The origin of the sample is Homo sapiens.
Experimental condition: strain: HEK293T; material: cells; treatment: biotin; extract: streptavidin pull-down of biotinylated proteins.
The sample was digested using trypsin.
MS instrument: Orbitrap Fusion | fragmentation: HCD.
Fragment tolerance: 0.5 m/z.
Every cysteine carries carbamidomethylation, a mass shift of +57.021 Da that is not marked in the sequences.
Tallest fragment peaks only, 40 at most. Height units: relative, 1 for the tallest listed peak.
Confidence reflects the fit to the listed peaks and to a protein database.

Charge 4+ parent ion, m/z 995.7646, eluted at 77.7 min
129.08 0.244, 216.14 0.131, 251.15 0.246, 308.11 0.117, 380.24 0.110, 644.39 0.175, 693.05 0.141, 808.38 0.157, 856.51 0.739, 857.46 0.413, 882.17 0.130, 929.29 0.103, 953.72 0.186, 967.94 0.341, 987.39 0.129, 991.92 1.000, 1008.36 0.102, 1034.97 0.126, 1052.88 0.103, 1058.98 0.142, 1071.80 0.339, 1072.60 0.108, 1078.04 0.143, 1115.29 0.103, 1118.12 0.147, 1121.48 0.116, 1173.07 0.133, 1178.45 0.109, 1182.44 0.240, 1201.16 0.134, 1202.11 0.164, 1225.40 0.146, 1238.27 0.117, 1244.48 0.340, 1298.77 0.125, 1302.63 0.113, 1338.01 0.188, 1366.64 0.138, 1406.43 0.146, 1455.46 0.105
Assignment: not identified
Neutral mass: 3979.029 Da